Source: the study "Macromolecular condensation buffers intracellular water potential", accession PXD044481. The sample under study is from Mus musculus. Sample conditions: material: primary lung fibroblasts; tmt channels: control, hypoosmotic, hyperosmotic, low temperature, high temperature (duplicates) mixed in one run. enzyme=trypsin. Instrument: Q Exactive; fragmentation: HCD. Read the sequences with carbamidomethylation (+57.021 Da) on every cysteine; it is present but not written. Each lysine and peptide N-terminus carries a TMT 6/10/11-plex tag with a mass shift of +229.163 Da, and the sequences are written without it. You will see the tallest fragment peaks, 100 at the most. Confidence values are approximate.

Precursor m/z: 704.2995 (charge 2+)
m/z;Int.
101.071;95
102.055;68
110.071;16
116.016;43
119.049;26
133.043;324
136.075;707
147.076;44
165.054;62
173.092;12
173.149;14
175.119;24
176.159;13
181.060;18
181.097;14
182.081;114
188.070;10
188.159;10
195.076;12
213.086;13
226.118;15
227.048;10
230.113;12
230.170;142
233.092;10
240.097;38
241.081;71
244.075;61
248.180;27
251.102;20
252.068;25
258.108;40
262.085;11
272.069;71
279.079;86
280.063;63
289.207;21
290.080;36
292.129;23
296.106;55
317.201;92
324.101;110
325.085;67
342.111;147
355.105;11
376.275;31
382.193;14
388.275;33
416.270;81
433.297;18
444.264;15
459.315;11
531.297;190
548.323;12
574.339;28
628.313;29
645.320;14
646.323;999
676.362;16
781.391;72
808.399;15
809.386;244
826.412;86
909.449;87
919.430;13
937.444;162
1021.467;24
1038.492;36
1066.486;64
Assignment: SVDDYQECY
Posterior probability: 99%
Modifications: only the fixed ones | Formula: C57[13C]4H87N12[15N]O23S | Error: -1.3 ppm | Explained intensity: 78% | Source protein: Serotransferrin (TF, Q29443) | Measured neutral mass: 1406.584 Da
Assigned peaks: immonium Q (101.071), immonium E (102.055), immonium C(cam) (133.043), immonium Y (136.075), y_1 (182.081), internal-QE-CO (230.113), whole tag (230.170), internal-QE-H2O (240.097), internal-QE (258.108), internal-EC-CO (262.085), internal-EC-H2O (272.069), a_1 (289.207), internal-EC (290.080), internal-YQ (292.129), b_1 (317.201), y_2-H2O (324.101), y_2 (342.111), a_2 (388.275), b_2 (416.270), b_3 (531.297), b_4-H2O (628.313), b_4 (646.323), a_5 (781.391), b_5 (809.386), a_6 (909.449), b_6-H2O (919.430), b_6 (937.444), a_7 (1038.492), b_7 (1066.486)